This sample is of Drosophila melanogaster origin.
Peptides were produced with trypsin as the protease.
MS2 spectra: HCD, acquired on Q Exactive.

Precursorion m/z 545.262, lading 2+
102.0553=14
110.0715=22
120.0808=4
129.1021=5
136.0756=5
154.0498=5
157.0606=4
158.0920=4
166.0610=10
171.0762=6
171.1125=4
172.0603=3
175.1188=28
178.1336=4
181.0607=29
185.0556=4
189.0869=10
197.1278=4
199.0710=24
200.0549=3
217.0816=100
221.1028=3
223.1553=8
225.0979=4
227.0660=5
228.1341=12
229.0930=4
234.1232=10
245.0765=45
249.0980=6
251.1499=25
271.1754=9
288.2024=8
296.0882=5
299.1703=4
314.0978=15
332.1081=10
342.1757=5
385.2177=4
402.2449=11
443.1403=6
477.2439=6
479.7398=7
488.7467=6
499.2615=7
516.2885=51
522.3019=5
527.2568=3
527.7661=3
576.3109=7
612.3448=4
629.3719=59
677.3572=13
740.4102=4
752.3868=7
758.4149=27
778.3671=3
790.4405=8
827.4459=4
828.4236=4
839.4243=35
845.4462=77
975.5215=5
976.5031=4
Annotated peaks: {"102.06": "immonium E", "158.09": "y1-NH3", "175.12": "y1", "217.08": "a2", "227.07": "b2-H2O", "228.13": "int(IN)", "229.09": "int(NN)", "245.08": "b2", "271.18": "y2-NH3", "288.20": "y2", "314.10": "b3-H2O", "332.11": "b3", "342.18": "int(INN)", "385.22": "y3-NH3", "402.24": "y3", "443.14": "b4-H2O", "499.26": "y4-NH3", "516.29": "y4", "612.34": "y5-NH3", "629.37": "y5", "740.41": "y6-H2O", "758.41": "y6", "828.42": "y7-NH3", "845.45": "y7"}
Interpretation: DESEINNIR
Posterior probability: 99%
Could also be: none found
Monoisotopic mass: 1088.5098 Da
Backbone bonds with an ion: 7 of 8
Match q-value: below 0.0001
Source protein: FACT complex subunit spt16 (dre4, Q8IRG6)
Protein positions: 177-185
Taxon: Drosophila melanogaster
Stretches of unproven order: D1-E2